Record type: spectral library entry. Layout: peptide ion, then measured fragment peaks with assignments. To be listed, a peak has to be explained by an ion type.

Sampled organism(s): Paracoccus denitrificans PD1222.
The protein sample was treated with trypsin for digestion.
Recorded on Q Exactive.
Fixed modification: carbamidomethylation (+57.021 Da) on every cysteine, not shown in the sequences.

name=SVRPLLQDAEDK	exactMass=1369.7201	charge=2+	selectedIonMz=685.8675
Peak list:
> 102.055 64 = immonium E
> 112.088 66 = immonium R-NH3
> 129.103 709 = y1-H2O
> 130.086 331 = y1-NH3
> 147.113 887 = y1
> 159.113 443 = a2
> 187.072 48 = internal DA
> 187.108 244 = b2
> 244.129 234 = y2-H2O
> 245.113 45 = y2-NH3
> 262.140 1000 = y2
> 343.208 392 = b3
> 373.171 156 = y3-H2O
> 391.184 149 = y3
> 462.219 372 = y4
> 553.347 116 = b5
> 577.249 132 = y5
> 666.430 227 = b6
> 794.490 180 = b7
> 909.517 617 = b8
> 980.553 156 = b9
> 1028.525 238 = y9
> 1081.598 131 = a10
> 1109.596 443 = b10
> 1224.625 436 = b11
$$$$
Probability: 99%

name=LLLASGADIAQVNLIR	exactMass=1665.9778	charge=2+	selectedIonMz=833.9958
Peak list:
> 158.094 58 = y1-NH3
> 175.119 371 = y1
> 199.181 625 = a2
> 201.124 93 = internal DI-CO
> 216.099 108 = internal ASG
> 227.176 1000 = b2
> 229.118 94 = internal DI
> 288.203 206 = y2
> 298.213 86 = internal LLA
> 340.260 282 = b3
> 515.333 66 = y4
> 614.402 75 = y5
> 742.459 105 = y6
> 813.498 428 = y7
> 926.581 220 = y8
> 1041.612 447 = y9
> 1112.649 84 = y10
> 1169.673 434 = y11
> 1256.702 476 = y12
> 1327.734 467 = y13
> 1440.816 85 = y14
$$$$
Probability: 99%